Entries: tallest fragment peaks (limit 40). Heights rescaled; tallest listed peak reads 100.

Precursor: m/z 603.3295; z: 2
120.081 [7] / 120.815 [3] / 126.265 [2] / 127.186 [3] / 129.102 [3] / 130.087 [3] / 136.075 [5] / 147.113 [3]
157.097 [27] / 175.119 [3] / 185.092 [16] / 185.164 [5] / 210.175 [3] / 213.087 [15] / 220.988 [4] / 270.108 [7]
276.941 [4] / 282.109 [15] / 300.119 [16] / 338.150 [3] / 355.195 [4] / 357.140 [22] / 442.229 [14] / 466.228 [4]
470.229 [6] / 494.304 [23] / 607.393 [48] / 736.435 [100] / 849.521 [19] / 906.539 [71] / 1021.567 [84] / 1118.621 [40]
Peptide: [Acetyl]-AADLVDYKIR
Estimated confidence: 0.85
Lower-ranked matches: something else - 0.15
Elemental formula: C54H88N14O17 | Calculated mass: 1204.6452 Da | Share of listed intensity explained: 41% | Bonds covered: 3 of 9 | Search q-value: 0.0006 | Species: Spodoptera frugiperda | Precursor neutral mass: 1204.644 Da | Order not shown by the fragments: A1-A2, L4-I9
Peak labels: immonium Y = 136.075, a2 = 157.097, y1 = 175.119, b2 = 185.092, b3-H2O = 282.109, b3 = 300.119, y7 = 906.539, y8 = 1021.567

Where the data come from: The study covers Spodoptera frugiperda and Trichoplusia ni. The sample: strain: High Five; material: cells; extract: tryptic peptides, high pH reversed-phase prefractionated; method: MaxQuant Andromeda peak list, HCD FTMS. Enzymatic digestion was performed using trypsin. Where isotope peaks gave a fragment's charge, it was converted to its singly charged m/z.